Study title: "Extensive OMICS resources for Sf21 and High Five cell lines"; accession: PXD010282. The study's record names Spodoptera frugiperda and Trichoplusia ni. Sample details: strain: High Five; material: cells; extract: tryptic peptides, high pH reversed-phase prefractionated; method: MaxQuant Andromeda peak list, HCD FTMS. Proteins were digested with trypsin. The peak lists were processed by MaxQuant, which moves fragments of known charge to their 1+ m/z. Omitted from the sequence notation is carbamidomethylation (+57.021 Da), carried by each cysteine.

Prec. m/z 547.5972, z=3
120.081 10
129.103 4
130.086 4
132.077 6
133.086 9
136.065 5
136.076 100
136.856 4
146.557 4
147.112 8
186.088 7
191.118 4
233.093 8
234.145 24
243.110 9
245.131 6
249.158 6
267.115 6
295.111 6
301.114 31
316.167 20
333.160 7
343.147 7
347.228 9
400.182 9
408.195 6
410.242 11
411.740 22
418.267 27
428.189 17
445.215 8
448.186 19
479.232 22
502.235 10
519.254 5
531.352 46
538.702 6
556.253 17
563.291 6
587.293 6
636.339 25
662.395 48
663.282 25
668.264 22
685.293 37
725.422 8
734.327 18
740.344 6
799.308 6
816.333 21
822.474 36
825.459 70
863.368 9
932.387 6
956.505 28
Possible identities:
1) NQGQQEMYMLAISK (prob. 0.99)
Calculated monoisotopic mass: 1639.7698 Da
Precursor mass error: -0.0 ppm
Bond coverage: 11 of 13
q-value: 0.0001
Precursor neutral mass: 1639.770 Da
Residues whose order the peaks leave open: N1-Q2, G3-Q4
Peak assignments:
immonium Y 136.076
y7 825.459
y6 662.395
y5 531.352
b6 685.293
y8 956.505
y4 418.267
y2 234.145
internal YMLA 479.232
b6-NH3 668.264
b7 816.333
internal MLA 316.167
b5 556.253
b4 428.189
b2 243.110
y3 347.228
y1 147.112
internal QG 186.088
b7-NH3 799.308
internal ML 245.131
internal YML 408.195
internal MY 295.111
internal MY-CO 267.115
y1-NH3 130.086
y1-H2O 129.103